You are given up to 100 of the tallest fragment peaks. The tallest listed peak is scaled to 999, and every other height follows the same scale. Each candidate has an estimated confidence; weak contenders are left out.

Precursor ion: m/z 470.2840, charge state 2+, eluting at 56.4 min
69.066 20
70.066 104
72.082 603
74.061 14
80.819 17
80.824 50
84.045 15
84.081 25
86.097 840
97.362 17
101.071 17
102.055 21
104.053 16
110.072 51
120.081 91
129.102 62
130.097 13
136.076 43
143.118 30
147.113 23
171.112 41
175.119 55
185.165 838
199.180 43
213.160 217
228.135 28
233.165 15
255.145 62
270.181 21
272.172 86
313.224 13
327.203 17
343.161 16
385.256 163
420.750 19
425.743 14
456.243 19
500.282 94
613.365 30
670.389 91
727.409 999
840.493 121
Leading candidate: VLGGLDLPR
Assignment confidence: very high
Runners-up: n/a
Chemical formula: C42H74N12O12 | Monoisotopic mass: 938.5549 Da | Precursor error: -1.6 ppm | Intensity explained: 88% | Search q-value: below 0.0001 | From protein: Bifunctional NAD(P)H-hydrate repair enzyme (nnrD, A1BAI0) | Position in protein: 175-183 | Observed mass: 938.553 Da
Fragment matches: 70.066 immonium P | 72.082 immonium V | 86.097 immonium L/I | 143.118 int LG-CO | 171.112 int LG | 175.119 y1 | 185.165 a2 | 213.160 b2 | 228.135 int LGG | 255.145 y2-NH3 | 270.181 b3 | 272.172 y2 | 327.203 b4 | 343.161 int GGLD | 385.256 y3 | 420.750 y8++ | 500.282 y4 | 613.365 y5 | 670.389 y6 | 727.409 y7 | 840.493 y8

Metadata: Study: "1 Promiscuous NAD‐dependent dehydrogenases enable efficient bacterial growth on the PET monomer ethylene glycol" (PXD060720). Biological source: Paracoccus denitrificans SD1. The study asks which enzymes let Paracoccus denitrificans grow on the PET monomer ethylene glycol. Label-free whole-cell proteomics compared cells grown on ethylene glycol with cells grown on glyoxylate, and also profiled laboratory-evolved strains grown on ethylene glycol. The sample: material: cells. Protease: trypsin. For these measurements the instrument was Orbitrap Exploris 480 and fragmentation was done by HCD.